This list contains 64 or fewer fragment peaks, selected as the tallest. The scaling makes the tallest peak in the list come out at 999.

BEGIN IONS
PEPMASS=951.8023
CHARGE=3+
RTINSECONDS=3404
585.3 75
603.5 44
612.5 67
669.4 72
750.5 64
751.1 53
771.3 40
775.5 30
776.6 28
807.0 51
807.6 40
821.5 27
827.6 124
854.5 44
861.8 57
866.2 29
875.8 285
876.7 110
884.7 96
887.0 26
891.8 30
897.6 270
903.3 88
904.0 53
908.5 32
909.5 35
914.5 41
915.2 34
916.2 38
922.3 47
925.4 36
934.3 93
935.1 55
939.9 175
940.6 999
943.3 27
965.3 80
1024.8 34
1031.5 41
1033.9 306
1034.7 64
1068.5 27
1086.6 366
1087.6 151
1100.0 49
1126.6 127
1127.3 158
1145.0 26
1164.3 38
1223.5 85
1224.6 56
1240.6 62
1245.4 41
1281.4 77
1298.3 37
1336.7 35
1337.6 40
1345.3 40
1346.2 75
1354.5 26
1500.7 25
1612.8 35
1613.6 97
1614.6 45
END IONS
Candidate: QMDNLWHTTNIYLHPTIHQYAEK
Confidence: 99%
Modified residues: none
Calculated mass: 2852.3704 Da
Matched intensity: 36%
Precursor neutral mass: 2852.385 Da
Order taken from the database: Q1-L5, T9-N10, I11-Y12, P15-I17, H18-K23
Fragment matches: b6-NH3 (771.3) | y6 (775.5) | b14-H2O++ or b14-NH3++ (875.8) | b14++ (884.7) | b22+++ or y22-H2O+++ (903.3) | y15++ (914.5) | b7 (925.4) | y16++ (965.3) | y17++ (1033.9) | y9-H2O (1068.5) | y9 (1086.6) | y9 13C (1087.6) | y18++ (1126.6) | y10 (1223.5) | y10 13C (1224.6) | y11 (1336.7) | y13 (1612.8) | b13-NH3 (1613.6) | b13-NH3 13C (1614.6)

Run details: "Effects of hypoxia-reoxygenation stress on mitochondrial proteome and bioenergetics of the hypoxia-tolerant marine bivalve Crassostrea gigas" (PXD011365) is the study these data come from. The sample is from Magallana gigas. Digestion was done with trypsin. Fragmentation by CID. The fragment scans are low resolution (about ±0.5 m/z).